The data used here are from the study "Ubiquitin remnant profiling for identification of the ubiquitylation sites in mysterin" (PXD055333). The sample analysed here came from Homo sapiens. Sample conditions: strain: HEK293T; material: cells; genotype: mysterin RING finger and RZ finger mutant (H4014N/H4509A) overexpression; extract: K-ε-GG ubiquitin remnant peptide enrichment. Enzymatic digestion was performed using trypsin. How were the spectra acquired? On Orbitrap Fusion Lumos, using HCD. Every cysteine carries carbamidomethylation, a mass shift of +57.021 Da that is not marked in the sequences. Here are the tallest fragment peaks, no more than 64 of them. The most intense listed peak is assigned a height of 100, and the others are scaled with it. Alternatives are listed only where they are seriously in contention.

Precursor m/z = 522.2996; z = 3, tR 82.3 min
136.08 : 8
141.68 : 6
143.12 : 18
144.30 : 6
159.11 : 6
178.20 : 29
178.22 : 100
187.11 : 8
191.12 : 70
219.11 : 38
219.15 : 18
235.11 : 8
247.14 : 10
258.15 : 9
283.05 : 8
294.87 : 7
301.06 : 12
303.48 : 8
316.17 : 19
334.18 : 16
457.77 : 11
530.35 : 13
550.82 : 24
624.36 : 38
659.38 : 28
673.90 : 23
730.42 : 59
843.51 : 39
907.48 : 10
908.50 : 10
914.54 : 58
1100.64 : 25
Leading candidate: AFVFSVALAEINRK (firm)
Modifications: none | Theoretical neutral mass: 1563.8773 Da | Matched intensity: 70% | Backbone bonds with an ion: 8 of 13 | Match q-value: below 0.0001 | Protein match: UPF0547 protein C16orf87 (C16orf87, Q6PH81) | Protein positions: 133-146 | Protein's organism: Homo sapiens | Measured neutral mass: 1563.877 Da
Annotation: 530.35 [y4]; 659.38 [y5]; 730.42 [y6]; 843.51 [y7]; 914.54 [y8]; 457.77 [y8^2]; 1100.64 [y10]; 550.82 [y10^2]; 624.36 [y11^2]; 673.90 [y12^2]; 219.11 [b2]; 191.12 [a2]; 159.11 [internal SV-CO]; 187.11 [internal SV]; 219.15 [internal FV-CO]; 235.11 [internal FS]; 247.14 [internal FV]; 258.15 [internal SVA]; 316.17 [internal VFS-H2O]; 334.18 [internal VFS]